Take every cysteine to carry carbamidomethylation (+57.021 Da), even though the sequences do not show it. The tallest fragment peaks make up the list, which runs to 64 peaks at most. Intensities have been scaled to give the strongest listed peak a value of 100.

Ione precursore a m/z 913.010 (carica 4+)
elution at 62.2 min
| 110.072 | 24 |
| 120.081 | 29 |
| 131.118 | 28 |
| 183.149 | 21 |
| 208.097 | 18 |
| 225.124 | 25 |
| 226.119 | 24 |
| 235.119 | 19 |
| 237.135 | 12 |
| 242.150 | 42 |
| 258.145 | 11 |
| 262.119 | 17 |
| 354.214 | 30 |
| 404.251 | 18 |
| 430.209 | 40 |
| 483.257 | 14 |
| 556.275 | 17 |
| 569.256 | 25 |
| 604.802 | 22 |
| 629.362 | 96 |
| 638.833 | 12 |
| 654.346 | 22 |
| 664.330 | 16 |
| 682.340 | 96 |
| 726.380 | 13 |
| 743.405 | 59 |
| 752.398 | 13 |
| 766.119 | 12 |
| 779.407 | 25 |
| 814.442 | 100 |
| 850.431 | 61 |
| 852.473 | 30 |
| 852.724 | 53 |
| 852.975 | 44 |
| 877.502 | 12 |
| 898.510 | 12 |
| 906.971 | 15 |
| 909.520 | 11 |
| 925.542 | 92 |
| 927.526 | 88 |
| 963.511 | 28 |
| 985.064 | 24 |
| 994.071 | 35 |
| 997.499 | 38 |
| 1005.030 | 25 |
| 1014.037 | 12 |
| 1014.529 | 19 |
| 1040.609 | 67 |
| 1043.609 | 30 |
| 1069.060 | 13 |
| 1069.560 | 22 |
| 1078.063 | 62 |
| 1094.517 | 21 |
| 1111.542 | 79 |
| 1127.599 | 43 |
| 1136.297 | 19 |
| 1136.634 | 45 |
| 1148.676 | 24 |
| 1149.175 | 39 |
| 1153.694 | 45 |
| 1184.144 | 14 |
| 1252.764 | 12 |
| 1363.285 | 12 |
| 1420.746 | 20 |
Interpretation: LQPPSGTELPAFNPIVHPSAITQVLLLANPQKEK as its M+1 isotope (prob. 90%)
PTMs: none | Elemental formula: C167H271N43O48 | Share of listed intensity explained: 63% | Protein: ADP-ribosylation factor-binding protein GGA1 (GGA1, Q9UJY5) | Protein positions: 572-605 | Protein's organism: Homo sapiens | Precursor neutral mass: 3648.011 Da (M+1 peak) | Residues the ladder does not order: L1-Q2, P3-L9, P10-N13, P14-I15, P18-Q23, P30-Q31, K32-K34
What each peak is:
- imm(H), 110.072
- imm(F), 120.081
- b2-NH3, 225.124
- internal QP, 226.119
- internal HP, 235.119
- internal VH, 237.135
- b2, 242.150
- y2-H2O, 258.145
- internal FN, 262.119
- internal PQK, 354.214
- y3, 404.251
- internal PAFN, 430.209
- internal PQKE, 483.257
- internal PPSGTE, 569.256
- y5, 629.362
- b7-NH3, 664.330
- y6-NH3, 726.380
- y6, 743.405
- y21³⁺, 766.119
- y7, 814.442
- y32⁴⁺, 852.473
- y32⁴⁺ 13C, 852.724
- y32⁴⁺ 13C2, 852.975
- y8-H2O, 909.520
- y17²⁺, 925.542
- y8, 927.526
- y18-H2O²⁺, 985.064
- y18²⁺, 994.071
- y9, 1040.609
- y19²⁺, 1043.609
- y32³⁺, 1136.297
- y32³⁺ 13C, 1136.634
- y21²⁺, 1148.676
- y21²⁺ 13C, 1149.175
- y10, 1153.694
- y11, 1252.764
- y25²⁺, 1363.285

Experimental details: The sample material stems from Homo sapiens. The enzyme used for digestion was trypsin. Which fragmentation method? HCD.